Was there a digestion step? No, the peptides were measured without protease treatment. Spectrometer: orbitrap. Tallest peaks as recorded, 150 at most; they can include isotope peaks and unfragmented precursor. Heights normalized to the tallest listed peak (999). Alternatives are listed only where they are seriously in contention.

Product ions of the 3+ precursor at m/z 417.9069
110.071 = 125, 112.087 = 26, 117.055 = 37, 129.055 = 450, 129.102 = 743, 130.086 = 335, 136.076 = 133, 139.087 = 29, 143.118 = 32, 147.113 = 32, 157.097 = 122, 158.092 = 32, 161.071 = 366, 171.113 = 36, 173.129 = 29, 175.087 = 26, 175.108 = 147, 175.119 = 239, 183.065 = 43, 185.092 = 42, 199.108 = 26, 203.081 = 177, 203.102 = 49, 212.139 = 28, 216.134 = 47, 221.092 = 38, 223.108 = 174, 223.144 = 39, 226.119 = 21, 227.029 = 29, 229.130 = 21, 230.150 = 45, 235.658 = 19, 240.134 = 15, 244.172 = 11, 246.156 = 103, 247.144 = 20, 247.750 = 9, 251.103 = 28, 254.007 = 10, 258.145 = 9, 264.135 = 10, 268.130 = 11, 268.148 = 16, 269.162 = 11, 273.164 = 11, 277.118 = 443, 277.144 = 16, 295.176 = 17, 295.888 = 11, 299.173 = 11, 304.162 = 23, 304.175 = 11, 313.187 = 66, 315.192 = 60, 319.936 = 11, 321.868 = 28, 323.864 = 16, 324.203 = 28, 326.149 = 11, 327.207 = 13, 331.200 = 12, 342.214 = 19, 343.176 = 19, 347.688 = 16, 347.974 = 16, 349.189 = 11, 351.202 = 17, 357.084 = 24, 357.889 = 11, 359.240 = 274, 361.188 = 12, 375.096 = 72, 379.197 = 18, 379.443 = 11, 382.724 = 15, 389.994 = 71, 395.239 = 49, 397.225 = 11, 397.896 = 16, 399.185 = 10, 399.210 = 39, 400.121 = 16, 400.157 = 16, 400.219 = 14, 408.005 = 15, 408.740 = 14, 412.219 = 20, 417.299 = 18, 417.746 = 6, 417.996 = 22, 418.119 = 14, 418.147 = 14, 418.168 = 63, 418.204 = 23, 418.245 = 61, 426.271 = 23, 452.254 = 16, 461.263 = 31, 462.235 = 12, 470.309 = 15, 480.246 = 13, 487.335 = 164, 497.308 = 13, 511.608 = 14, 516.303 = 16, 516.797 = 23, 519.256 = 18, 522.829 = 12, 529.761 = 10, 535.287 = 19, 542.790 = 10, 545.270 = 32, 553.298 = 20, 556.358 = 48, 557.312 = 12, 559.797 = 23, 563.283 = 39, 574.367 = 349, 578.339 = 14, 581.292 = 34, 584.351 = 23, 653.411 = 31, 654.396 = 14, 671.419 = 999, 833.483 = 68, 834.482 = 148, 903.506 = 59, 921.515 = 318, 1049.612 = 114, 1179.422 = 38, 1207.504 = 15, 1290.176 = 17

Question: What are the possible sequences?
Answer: TTKSYPSKLAR (prob. 99%)

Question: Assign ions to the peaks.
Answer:
112.087  immonium R-17
136.076  immonium Y
157.097  b3-18^2
158.092  y1-17
175.108  a2
175.119  y1
185.092  b2-18
203.102  b2
212.139  int. TK-18
216.134  int. KS
223.108  int. SY-28
229.130  y2-17
230.150  int. TK
235.658  y4-17^2
244.172  y4^2
246.156  y2
251.103  int. SY
313.187  b3-18
327.207  y6-18^2
331.200  b3
342.214  y3-17
359.240  y3
361.188  int. KSY-18
379.197  int. KSY
400.219  b4-18
408.740  y7-18^2
426.271  int. PSKL
452.254  y8-18^2
461.263  y8^2
470.309  y4-17
480.246  int. TKSY
487.335  y4
497.308  int. PSKLA
516.303  y9-18^2
516.797  y9-17^2
553.298  a5
556.358  y5-18
563.283  b5-18
574.367  y5
581.292  b5
653.411  y6-18
654.396  y6-17
671.419  y6
834.482  y7
903.506  y8-18
921.515  y8
1049.612  y9

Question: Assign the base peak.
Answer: Peak m/z 671.419 -> y6: the last 6 residues (PSKLAR), charge 1+.

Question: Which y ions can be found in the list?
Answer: y1, y2, y3, y4, y5, y6, y7, y8 and y9.

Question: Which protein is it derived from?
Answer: WAS/WASL-interacting protein family member 1 (WIPF1, O43516), residues 471 to 481.